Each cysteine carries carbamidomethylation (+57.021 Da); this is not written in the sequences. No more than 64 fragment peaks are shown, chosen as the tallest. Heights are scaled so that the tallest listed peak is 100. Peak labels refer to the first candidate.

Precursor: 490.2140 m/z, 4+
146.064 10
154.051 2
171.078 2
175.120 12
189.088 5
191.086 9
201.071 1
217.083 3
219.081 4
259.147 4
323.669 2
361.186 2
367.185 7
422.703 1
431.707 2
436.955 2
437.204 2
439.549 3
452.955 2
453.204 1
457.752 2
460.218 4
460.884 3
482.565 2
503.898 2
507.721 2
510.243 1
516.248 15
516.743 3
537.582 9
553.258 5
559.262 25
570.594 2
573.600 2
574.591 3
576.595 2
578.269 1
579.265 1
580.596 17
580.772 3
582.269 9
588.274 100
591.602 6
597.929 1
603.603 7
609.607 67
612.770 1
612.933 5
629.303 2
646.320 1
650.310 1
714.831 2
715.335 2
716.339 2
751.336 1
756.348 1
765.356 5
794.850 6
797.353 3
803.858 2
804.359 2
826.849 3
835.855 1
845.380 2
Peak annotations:
- 175.12: y1 +R
- 361.19: y3 +AD
- 259.15: y4^2 +R
- 323.67: y5^2 +E
- 367.19: y6^2 +S
- 431.71: y7^2 +E
- 612.77: y10^2 +QSM(ox)
- 460.88: y11^3 +R
- 503.90: y12^3 +E
- 537.58: y13^3 +T
- 580.60: y14^3 +E
- 609.61: y15^3 +S
- 219.08: b2 +MS
- 629.30: y5-NH3
- 716.34: y6-NH3
- 845.38: y7-NH3
- 422.70: y7-H2O^2
- 580.77: y10-CH4SO^2
- 797.35: y13-NH3^2
- 201.07: b2-H2O
- 191.09: a2
- 516.25: ETER internal
Peptide matches:
1. MSETERQSM(ox)ESERADR - very high, 99%
Modifications: oxidation on M9
Theoretical neutral mass: 1956.8266 Da
Precursor error: +0.2 ppm
Bonds covered: 12 of 15
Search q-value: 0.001
Observed mass: 1956.827 Da
Order taken from the database: Q7-M9, A14-D15

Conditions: Enzymatic digestion was performed using trypsin. Recorded with HCD fragmentation (instrument: Orbitrap Exploris 480).